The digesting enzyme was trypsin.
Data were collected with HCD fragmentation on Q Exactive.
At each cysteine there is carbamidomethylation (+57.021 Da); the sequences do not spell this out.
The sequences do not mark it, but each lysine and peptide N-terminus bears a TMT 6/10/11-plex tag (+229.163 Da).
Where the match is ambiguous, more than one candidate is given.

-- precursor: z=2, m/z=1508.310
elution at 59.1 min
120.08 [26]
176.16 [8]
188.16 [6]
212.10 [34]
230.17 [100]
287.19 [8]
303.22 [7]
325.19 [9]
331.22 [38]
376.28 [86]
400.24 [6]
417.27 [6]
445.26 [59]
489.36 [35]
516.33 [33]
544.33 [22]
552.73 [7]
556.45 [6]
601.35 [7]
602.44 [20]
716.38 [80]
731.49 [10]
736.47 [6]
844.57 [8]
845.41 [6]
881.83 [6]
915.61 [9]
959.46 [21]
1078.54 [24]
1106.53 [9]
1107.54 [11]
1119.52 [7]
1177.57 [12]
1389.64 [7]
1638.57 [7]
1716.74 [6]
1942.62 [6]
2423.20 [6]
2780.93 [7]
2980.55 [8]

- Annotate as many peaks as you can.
  m/z 120.08: Imm-F
m/z 212.10: internal PN
m/z 230.17: intact tag
m/z 303.22: a1
m/z 325.19: internal PNI
m/z 331.22: b1
m/z 376.28: y1
m/z 417.27: a2
m/z 445.26: b2
m/z 489.36: y2
m/z 516.33: a3
m/z 544.33: b3
m/z 601.35: b4
m/z 602.44: y3
m/z 716.38: b5
m/z 731.49: y4
m/z 844.57: y5
m/z 845.41: b6
m/z 915.61: y6
m/z 959.46: b8
m/z 1078.54: a9
m/z 1106.53: b9
m/z 1107.54: b9 13C
m/z 1177.57: b10

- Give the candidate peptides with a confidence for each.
  1. TNVGDEGGFAPNILENNEALELLK [99%]

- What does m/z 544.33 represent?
  Peak at m/z 544.33, assigned b3: the first 3 residues (TNV), charge 1+.

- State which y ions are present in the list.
  y1, y2, y3, y4, y5 and y6.

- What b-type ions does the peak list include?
  b1, b2, b3, b4, b5, b6, b8, b9 and b10.

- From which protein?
  Beta-enolase (Eno3, P21550), residues 205 to 228.